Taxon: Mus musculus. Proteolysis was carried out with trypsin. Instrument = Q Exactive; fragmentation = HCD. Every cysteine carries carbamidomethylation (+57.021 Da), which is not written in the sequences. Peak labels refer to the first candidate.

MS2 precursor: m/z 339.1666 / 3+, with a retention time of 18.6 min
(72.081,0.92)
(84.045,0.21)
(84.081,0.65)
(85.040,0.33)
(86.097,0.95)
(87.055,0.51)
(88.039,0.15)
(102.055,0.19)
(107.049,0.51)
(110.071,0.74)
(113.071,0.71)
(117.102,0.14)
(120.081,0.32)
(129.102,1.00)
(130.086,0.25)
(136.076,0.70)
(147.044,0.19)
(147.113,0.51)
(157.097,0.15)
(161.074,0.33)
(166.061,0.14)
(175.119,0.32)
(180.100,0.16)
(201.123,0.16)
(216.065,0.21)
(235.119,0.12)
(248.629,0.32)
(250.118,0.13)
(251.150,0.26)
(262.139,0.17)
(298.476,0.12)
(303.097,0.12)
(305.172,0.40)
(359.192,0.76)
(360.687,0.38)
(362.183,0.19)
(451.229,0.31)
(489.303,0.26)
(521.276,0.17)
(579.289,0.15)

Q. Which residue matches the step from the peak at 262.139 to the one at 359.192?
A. Peak-to-peak difference 97.053; matches proline (P), residue mass 97.053.

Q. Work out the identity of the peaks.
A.
immonium E-H2O	84.045
immonium K-NH3	84.081
immonium L/I	86.097
a1+	87.055
immonium D	88.039
immonium E	102.055
immonium H	110.071
y1-H2O+	129.102
y1-NH3+	130.086
immonium Y	136.076
y1+	147.113
y3++	180.100
HP internal	235.119
y4++	248.629
a2+	250.118
LH internal	251.150
y2+	262.139
y5++	305.172
y3+	359.192
y6-H2O++	360.687

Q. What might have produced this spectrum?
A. NYELHPDK
Chance of being right: 99%

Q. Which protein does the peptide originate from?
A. Cathepsin D (Ctsd, P18242), residues 344 to 351 (shared; other genes: 1).

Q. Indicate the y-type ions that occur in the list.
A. y1, y2, y3, y4 and y5.

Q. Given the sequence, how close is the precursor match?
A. The m/z should be 339.1663 in theory, so the error is +0.9 ppm.

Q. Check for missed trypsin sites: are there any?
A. No missed cleavages.